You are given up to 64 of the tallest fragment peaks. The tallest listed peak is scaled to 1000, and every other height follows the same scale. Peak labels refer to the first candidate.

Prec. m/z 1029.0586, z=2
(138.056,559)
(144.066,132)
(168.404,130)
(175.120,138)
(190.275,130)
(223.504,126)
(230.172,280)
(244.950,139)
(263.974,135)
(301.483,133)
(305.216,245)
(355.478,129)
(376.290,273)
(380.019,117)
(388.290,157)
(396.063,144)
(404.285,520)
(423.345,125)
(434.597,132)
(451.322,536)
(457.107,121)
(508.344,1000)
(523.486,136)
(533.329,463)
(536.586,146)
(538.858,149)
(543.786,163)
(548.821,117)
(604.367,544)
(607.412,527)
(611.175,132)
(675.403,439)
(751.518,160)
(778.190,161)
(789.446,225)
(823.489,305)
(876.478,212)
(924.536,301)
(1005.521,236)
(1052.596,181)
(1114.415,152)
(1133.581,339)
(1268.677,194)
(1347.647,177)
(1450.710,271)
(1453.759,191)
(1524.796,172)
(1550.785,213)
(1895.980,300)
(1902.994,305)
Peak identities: y1+ +K(+304.21) (451.322), y2+ +G (508.344), y3+ +V (607.412), y5+ +SE (823.489), y6+ +T (924.536), y7+ +Q (1052.596), y9+ +SE (1268.677), y11+ +AN (1453.759), y12+ +A (1524.796), b1+ +(+304.21)-V (404.285), b2+ +E (533.329), b3+ +A (604.367), b4+ +A (675.403), b5+ +N (789.446), b6+ +S (876.478), b7+ +E (1005.521), b8+ +Q (1133.581), b11+ +TSE (1450.710), a1+ (376.290), intact tag (305.216)
Best hit: (+304.21)-VEAANSEQTSEVGK(+304.21), probability 0.99
Molecular formula: C74[13C]14H147N19[15N]4O32
Precursor mass error: +4.5 ppm
Explained intensity: 58%
Backbone bonds with an ion: 12 of 13
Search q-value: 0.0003
Protein: Protein Mdm4 (Mdm4, O35618)
Position in protein: 255-268

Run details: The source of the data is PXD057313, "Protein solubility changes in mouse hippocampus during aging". The sample comes from Mus musculus. Hippocampal tissue fractions run on short gels, in-gel trypsin digestion, TMT18-plex labelling, pooled, basic pH RP fractionation, nano C18 90 min gradient LC-MS/MS on Orbitrap Exploris 480, data-dependent HCD. The sample: run type: fraction series; material: hippocampus; fraction: 27. Proteolysis: trypsin. Tandem mass spectra were obtained on Orbitrap Exploris 480 by means of HCD fragmentation.